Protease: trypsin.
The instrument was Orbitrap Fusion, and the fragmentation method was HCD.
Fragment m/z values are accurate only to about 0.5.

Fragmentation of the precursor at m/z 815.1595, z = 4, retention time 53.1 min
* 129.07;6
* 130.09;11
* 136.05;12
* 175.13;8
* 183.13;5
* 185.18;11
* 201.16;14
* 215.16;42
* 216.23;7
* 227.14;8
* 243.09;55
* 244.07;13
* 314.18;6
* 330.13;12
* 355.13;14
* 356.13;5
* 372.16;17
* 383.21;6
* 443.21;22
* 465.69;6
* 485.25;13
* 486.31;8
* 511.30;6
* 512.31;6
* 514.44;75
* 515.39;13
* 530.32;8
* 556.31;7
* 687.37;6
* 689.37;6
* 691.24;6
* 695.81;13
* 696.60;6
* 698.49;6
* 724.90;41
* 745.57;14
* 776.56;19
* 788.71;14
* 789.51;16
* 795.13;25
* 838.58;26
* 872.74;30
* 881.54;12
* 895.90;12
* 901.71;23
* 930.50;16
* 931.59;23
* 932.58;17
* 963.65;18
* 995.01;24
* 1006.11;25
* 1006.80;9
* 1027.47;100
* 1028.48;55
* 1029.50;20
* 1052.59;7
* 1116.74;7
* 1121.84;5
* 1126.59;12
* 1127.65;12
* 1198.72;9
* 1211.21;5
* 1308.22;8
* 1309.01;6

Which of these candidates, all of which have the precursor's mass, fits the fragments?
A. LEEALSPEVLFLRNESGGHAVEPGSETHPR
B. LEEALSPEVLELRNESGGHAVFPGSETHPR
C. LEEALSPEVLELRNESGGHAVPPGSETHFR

C - LEEALSPEVLELRNESGGHAVPPGSETHFR.

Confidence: confident, 98%
What each peak is: y9 at 1027.47, y9^2 at 514.44, b2 at 243.09, y9 iso1 at 1028.48, a2 at 215.16, y14^2 at 724.90, y24^3 at 872.74, y28^3 at 1006.11, y25^3 at 901.71, b4 at 443.21, b3 at 372.16, y8 at 930.50, y10 at 1126.59, y1 at 175.13, y24^2 at 1308.22, b5 at 556.31, y5 at 689.37, y8^2 at 465.69